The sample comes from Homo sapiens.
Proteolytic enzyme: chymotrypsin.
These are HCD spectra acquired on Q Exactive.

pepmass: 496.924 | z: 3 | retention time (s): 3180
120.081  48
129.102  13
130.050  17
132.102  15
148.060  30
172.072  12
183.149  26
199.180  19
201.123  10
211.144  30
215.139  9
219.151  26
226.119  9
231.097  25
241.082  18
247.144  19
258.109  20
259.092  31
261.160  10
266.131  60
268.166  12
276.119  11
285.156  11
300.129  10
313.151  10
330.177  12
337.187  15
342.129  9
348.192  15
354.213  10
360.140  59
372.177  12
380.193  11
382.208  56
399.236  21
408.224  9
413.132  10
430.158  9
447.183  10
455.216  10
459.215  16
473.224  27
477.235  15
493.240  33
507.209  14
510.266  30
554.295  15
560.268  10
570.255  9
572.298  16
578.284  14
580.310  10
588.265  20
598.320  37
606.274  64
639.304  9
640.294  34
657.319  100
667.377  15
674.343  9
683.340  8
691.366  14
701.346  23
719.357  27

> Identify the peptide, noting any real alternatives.
FVTEEIIPLGNQE [confident]

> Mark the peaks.
y6 at 657.319 | b5 at 606.274 | int. TEE at 360.140 | int. PLGN at 382.208 | immonium F at 120.081 | y6-17 at 640.294 | y2-17 at 259.092 | int. IP at 211.144 | y1 at 148.060 | int. PLGNQ at 510.266 | int. TEEI at 473.224 | b6 at 719.357 | a2 at 219.151 | int. IP-28 at 183.149 | int. TE at 231.097 | b6-18 at 701.346 | y2-18 at 258.109 | b5-18 at 588.265 | b2 at 247.144 | y1-18 at 130.050 | b4 at 477.235 | b3 at 348.192 | a5 at 578.284 | a6 at 691.366 | int. EEI at 372.177 | int. PLG at 268.166 | b3-18 at 330.177 | int. GN at 172.072 | y2 at 276.119 | int. LGN at 285.156 | y5 at 560.268 | int. VT at 201.123 | int. GNQ at 300.129 | y4 at 447.183 | y4-17 at 430.158 | y6-18 at 639.304 | int. TEE-18 at 342.129